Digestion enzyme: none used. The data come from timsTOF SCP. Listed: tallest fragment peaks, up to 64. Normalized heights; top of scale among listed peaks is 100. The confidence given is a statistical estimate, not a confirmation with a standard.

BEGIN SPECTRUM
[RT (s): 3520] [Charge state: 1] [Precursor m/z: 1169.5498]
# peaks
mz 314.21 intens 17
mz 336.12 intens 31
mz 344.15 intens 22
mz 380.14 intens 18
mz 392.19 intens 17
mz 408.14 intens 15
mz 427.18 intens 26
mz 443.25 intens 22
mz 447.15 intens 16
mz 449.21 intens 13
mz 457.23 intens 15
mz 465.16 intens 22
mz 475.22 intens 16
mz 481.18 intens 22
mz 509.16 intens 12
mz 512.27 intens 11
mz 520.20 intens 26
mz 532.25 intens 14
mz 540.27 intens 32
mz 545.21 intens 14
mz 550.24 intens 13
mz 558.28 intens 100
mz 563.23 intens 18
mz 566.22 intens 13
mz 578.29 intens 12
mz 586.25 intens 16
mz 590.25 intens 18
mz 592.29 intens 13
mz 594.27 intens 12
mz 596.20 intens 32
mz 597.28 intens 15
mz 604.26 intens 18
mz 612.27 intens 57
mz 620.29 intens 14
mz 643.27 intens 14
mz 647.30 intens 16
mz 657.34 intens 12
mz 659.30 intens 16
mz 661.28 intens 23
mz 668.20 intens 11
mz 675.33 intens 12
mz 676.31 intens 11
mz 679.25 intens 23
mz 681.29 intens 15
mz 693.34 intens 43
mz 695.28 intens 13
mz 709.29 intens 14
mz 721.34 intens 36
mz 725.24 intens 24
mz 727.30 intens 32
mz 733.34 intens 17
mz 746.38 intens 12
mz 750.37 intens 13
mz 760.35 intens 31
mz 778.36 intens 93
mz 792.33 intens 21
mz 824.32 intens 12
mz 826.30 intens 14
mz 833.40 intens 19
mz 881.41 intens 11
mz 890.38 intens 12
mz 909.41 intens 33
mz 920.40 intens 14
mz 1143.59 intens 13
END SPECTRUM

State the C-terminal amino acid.
Leucine or isoleucine (L/I).

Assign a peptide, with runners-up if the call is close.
{"TLVEDYGMEL": "secure"}

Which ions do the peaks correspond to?
b3 (314.21); int. DYG (336.12); int. EDY (408.14); b4 (443.25); y4 (449.21); int. LVED (457.23); int. EDYG (465.16); int. YGME (481.18); b5-18 (540.27); b5 (558.28); y5-18 (594.27); y5 (612.27); a6 (693.34); y6-18 (709.29); b6 (721.34); y6 (727.30); a7 (750.37); b7-18 (760.35); b7 (778.36); a8 (881.41); b8 (909.41)

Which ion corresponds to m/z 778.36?
That's b7 at m/z 778.36, in other words the first 7 residues (TLVEDYG), charge 1+.

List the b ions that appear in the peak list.
b3, b4, b5, b6, b7 and b8.

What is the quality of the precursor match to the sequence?
Theoretical m/z 1169.5395; mass error +8.8 ppm.